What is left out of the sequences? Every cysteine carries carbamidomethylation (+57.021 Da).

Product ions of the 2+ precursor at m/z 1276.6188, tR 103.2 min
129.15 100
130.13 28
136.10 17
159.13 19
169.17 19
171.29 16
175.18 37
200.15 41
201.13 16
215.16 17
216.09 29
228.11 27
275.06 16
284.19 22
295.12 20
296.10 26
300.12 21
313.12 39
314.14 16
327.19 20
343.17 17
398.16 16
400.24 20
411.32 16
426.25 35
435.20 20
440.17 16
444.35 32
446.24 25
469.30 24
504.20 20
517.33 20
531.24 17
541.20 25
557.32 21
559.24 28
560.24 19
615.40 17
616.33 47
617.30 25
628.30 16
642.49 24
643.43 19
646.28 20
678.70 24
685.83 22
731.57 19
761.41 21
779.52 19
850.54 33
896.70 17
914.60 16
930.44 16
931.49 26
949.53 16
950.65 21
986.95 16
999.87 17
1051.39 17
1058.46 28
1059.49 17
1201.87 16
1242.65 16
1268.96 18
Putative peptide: DSKIDSLYEGTTAIQAQDFFFR (confidence 99%)
Mods: none | Formula: C115H170N28O38 | Monoisotopic mass: 2551.2231 Da | Precursor mass error: -0.0 ppm | Explained intensity: 31% | Backbone bonds with an ion: 10 of 21 | Precursor neutral mass: 2551.223 Da | Residues the ladder does not order: D1-I4, L7-E9, G10-T12, A13-I14, A16-D18
Fragment assignments:
175.18 y1
469.30 y3
616.33 y4
930.44 y7
1058.46 y8
1242.65 y10
444.35 b4
559.24 b5
646.28 b6
1051.39 b9
313.12 b3-18
426.25 b4-18
541.20 b5-18
628.30 b6-18
531.24 a5
136.10 imm Y
617.30 y4 13C
1059.49 y8 13C

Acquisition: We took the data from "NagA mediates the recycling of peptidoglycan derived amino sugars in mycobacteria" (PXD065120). Sample species: Mycolicibacterium smegmatis. Conditions of this sample: material: whole cells; medium: Middlebrook 7H9; time: mid-exponential phase (OD600 0.8); genotype: nagA deletion mutant. Protease for the digest: trypsin. Data were collected on Orbitrap Fusion. Fragment tolerance: 0.5 m/z.